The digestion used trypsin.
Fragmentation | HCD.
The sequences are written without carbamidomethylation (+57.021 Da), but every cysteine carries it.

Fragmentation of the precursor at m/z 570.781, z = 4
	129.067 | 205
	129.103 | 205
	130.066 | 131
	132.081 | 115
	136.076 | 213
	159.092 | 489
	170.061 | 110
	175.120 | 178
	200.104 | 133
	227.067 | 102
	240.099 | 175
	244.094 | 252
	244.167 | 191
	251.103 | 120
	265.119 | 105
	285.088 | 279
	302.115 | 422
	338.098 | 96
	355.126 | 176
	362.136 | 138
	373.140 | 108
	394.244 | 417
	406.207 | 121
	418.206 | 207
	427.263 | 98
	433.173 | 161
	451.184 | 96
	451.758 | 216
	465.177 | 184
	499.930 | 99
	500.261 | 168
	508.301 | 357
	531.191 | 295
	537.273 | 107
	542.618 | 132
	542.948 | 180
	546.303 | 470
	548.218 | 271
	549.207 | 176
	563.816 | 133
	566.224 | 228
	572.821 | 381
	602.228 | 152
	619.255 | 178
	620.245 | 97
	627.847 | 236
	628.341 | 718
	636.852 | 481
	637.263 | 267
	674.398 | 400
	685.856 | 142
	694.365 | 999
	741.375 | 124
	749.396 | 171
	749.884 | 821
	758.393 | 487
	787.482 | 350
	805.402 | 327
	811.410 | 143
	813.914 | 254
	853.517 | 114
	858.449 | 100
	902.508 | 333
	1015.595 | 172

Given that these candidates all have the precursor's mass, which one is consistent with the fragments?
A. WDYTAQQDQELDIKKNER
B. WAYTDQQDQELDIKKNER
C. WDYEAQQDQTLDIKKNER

Option A, WDYTAQQDQELDIKKNER.

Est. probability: 99%
Fragment annotation: y11++ at 694.365, y12-NH3++ at 749.884, y10-NH3++ at 628.341, immonium W at 159.092, y12++ at 758.393, y10++ at 636.852, y4 at 546.303, b2 at 302.115, y6++ at 394.244, y5 at 674.398, y9++ at 572.821, y8++ at 508.301, y6 at 787.482, y7 at 902.508, b4-H2O at 548.218, b5 at 637.263, y13-NH3++ at 813.914, internal-QD at 244.094, y10-H2O++ at 627.847, b4 at 566.224, y7++ at 451.758, immonium Y at 136.076, y3 at 418.206, b3 at 465.177, y1 at 175.120, b5-H2O at 619.255, internal-DQE-H2O at 355.126, y8 at 1015.595, y12-H2O++ at 749.396, y11-NH3++ at 685.856, y9-H2O++ at 563.816, internal-AQ at 200.104, internal-DQE at 373.140, internal-YT at 265.119, internal-DYTA at 451.184